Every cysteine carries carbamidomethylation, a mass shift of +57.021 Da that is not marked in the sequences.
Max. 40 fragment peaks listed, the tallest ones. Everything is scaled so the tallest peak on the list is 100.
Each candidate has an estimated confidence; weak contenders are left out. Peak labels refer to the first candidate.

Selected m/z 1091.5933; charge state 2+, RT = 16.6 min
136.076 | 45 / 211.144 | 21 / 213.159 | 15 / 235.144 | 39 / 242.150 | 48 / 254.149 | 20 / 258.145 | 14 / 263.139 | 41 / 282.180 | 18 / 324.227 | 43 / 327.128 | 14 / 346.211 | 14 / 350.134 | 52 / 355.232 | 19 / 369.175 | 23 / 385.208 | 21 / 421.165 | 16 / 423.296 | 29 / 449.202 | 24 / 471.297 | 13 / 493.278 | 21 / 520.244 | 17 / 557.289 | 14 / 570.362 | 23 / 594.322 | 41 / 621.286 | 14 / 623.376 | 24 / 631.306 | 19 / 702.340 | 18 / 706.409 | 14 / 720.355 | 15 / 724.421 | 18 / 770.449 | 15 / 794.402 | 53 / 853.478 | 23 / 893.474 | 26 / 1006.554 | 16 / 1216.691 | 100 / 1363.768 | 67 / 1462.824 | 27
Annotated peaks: {"y3": 346.21, "y4": 493.28, "y5": 594.32, "y7": 794.40, "y8": 893.47, "y9": 1006.55, "y11": 1216.69, "y12": 1363.77, "y13": 1462.82, "b2": 263.14, "b4": 449.20, "b5": 520.24, "b7": 720.36, "y2-NH3": 258.15, "b7-H2O": 702.34, "a2": 235.14, "PL internal": 211.14, "LV internal": 213.16, "PLL internal": 324.23, "YAD internal": 350.13, "PLLV internal": 423.30, "FPLL internal": 471.30, "PLLVAE internal": 623.38, "immonium Y": 136.08}
Call: VYADASLVFPLLVAETFAQK (0.99)
Modified residues: none
Molecular formula: C104H160N22O29
Theoretical neutral mass: 2181.1722 Da
Matched intensity: 71%
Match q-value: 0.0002
Order not fixed by the main ion series: V1-Y2, A3-D4, S6-L7, P10-L11, A14-E15, A18-K20

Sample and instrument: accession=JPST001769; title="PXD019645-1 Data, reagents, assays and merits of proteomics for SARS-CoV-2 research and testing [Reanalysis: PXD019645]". The data also served to build spectral libraries for DIA and PRM assays of SARS-CoV-2 proteins. Proteins were proteolysed with trypsin. Acquisition was done on Orbitrap Fusion Lumos.